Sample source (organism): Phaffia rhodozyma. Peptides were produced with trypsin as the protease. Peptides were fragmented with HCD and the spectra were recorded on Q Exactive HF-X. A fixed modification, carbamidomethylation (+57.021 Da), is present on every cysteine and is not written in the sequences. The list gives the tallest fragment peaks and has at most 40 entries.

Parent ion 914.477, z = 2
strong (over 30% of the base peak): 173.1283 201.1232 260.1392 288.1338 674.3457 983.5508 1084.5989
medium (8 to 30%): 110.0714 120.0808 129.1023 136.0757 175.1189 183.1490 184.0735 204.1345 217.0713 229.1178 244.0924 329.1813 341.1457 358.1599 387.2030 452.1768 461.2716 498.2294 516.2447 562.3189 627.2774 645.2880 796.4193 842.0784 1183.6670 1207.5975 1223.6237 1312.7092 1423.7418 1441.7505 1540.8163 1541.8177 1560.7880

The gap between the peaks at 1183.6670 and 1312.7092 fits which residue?
The residue matching the gap of 129.0422 is glutamate (E), residue mass 129.0426.

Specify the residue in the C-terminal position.
Arginine, R.

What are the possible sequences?
TWVEEVTPLVPSLSDR
Confidence: high, 99%

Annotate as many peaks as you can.
y1 at 175.1189; y6 at 674.3457; y9 at 983.5508; y10 at 1084.5989; y11 at 1183.6670; y12 at 1312.7092; y13 at 1441.7505; y14 at 1540.8163; b2 at 288.1338; b3 at 387.2030; b4 at 516.2447; b5 at 645.2880; y13-H2O at 1423.7418; b4-H2O at 498.2294; b5-H2O at 627.2774; a2 at 260.1392; int VT-CO at 173.1283; int VT at 201.1232; int VE at 229.1178; int VEE at 358.1599; y14 isotope at 1541.8177

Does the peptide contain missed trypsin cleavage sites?
It has none.

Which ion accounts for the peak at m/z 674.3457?
Peak m/z 674.3457 -> y6: the last 6 residues (PSLSDR), charge 1+.

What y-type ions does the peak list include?
y1, y6, y9, y10, y11, y12, y13 and y14.